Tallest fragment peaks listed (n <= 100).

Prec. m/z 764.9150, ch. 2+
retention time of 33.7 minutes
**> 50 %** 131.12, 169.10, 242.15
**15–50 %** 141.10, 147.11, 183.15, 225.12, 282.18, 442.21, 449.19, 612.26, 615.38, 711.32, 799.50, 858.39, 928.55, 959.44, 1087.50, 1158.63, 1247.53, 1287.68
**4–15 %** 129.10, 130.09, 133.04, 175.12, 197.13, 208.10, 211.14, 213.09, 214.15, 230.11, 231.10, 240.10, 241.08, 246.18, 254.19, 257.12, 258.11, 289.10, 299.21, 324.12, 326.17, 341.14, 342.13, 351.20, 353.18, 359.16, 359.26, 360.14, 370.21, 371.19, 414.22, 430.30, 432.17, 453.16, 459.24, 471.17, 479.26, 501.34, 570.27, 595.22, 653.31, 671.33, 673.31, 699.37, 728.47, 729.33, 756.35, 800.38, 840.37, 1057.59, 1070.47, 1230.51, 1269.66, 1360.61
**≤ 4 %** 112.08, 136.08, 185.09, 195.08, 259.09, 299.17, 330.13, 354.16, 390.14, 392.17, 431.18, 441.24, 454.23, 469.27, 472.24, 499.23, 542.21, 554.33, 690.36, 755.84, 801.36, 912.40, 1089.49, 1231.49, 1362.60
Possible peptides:
* LQETEEALNAALVK	99%
Calculated mass: 1527.8144 Da; Error: +0.7 ppm; Explained intensity: 35%; Stretches of unproven order: L1-Q2
Ion assignments:
- 147.11: y1+ +K
- 246.18: y2+ +V
- 359.26: y3+ +L
- 430.30: y4+ +A
- 501.34: y5+ +A
- 615.38: y6+ +N
- 728.47: y7+ +L
- 799.50: y8+ +A
- 928.55: y9+ +E
- 1057.59: y10+ +E
- 1158.63: y11+ +T
- 1287.68: y12+ +E
- 242.15: b2+ +LQ
- 371.19: b3+ +E
- 472.24: b4+ +T
- 801.36: b7+ +EEA
- 129.10: y1-H2O+
- 130.09: y1-NH3+
- 1269.66: y12-H2O+
- 699.37: y13-H2O++
- 225.12: b2-NH3+
- 353.18: b3-H2O+
- 354.16: b3-NH3+
- 454.23: b4-H2O+
- 214.15: a2+
- 257.12: internal-NAA
- 299.17: internal-ALN
- 330.13: internal-EEA
- 341.14: internal-QET-H2O
- 342.13: internal-ETE-H2O
- 359.16: internal-QET
- 360.14: internal-ETE
- 370.21: internal-ALNA
- 431.18: internal-TEEA

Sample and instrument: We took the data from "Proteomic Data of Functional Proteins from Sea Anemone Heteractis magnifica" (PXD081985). Tissue lysed in urea buffer with protease inhibitors, 10 kDa ultrafiltration, TCEP reduction, iodoacetamide alkylation, acetone precipitation, trypsin digestion, C18 desalting; Easy-nanoLC 1200 with Q Exactive Plus, positive mode, HCD data-dependent acquisition. Conditions of this sample: organism: Heteractis magnifica; material: tentacle tissue. Protease for the digest: trypsin. Fragmentation method: HCD.